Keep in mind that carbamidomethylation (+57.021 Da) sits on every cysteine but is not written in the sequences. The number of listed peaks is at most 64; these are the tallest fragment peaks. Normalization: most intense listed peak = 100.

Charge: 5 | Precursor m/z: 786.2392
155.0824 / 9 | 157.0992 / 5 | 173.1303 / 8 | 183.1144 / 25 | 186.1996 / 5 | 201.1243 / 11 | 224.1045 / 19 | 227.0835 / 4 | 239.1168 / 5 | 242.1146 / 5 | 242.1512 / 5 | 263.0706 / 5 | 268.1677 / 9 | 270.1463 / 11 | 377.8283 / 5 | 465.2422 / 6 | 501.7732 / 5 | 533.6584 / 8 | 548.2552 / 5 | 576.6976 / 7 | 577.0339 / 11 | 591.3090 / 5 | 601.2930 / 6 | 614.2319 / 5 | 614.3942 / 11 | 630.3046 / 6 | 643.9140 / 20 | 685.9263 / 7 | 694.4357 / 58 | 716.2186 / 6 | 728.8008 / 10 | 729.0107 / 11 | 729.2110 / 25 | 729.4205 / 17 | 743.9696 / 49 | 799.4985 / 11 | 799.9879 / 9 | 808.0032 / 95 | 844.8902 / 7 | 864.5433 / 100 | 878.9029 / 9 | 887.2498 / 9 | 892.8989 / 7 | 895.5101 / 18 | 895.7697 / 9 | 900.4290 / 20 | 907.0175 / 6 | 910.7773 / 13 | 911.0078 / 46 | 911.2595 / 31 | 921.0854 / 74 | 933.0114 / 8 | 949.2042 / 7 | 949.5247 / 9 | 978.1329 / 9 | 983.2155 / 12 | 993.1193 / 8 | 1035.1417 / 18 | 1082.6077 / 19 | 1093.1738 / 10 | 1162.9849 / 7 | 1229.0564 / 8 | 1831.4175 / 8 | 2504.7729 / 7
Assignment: ISSPGLQLWTHYDVM[Oxidation]DNLLIQVTGKKRVVLFSPR [about even, 60%]
Peak assignments:
* 155.0824 = internal PG
* 173.1303 = a2
* 183.1144 = b2-H2O
* 201.1243 = b2
* 224.1045 = internal SPG-H2O
* 239.1168 = internal TH
* 242.1146 = internal SPG
* 242.1512 = internal LQ
* 263.0706 = internal M[Oxidation]D
* 268.1677 = internal PGL
* 270.1463 = b3-H2O
* 576.6976 = y15+++
* 577.0339 = y15+++ iso1
* 614.3942 = y16+++
* 643.9140 = y11++
* 685.9263 = y12-NH3++
* 694.4357 = y12++
* 743.9696 = y13++
* 808.0032 = y14++
* 864.5433 = y15++
* 921.0854 = y16++

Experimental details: The sample was taken from Homo sapiens. The peptides come from proteins digested with trypsin. The spectra were recorded with HCD fragmentation.